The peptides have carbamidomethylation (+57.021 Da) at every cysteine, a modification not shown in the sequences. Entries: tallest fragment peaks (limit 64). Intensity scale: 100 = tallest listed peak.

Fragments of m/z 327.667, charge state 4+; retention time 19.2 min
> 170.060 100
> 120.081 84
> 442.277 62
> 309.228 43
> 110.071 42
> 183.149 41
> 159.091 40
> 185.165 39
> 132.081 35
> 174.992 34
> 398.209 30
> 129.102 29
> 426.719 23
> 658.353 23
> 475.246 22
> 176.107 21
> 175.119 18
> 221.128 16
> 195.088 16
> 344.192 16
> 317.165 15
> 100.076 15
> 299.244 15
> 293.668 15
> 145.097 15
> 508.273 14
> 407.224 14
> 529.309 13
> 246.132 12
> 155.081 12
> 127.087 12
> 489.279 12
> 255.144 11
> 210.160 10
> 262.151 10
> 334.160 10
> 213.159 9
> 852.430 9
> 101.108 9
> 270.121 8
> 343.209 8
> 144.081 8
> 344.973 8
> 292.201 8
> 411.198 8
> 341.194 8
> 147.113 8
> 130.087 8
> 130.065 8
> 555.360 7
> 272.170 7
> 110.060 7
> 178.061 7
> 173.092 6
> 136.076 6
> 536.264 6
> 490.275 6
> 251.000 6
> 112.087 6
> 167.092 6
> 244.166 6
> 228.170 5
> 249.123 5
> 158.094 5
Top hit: WATPGHEERPK
Assignment confidence: high
Could also be: n/a
Matched intensity: 25%
Backbone bonds with an ion: 7 of 10
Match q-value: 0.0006
Measured neutral mass: 1306.639 Da
Residues whose order the peaks leave open: W1-T3, E8-R9
Matched peaks: {"immonium K": 101.11, "immonium H": 110.07, "immonium R-NH3": 112.09, "y1-H2O": 129.10, "y1-NH3": 130.09, "y1": 147.11, "immonium W": 159.09, "y2": 244.17, "y8+++": 317.17, "y6++": 398.21, "y7++": 426.72, "y8++": 475.25, "y4": 529.31, "y5": 658.35, "y7": 852.43}

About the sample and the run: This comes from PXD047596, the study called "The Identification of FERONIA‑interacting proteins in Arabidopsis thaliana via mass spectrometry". Sample from Arabidopsis thaliana. The study aims to identify proteins that interact with the receptor-like kinase FERONIA in Arabidopsis thaliana. Proteins were immunoprecipitated from FER-GFP transgenic plants and compared with a GFP control pull-down by mass spectrometry. Digestion was done with trypsin. Fragmentation: HCD; instrument: Q Exactive HF-X.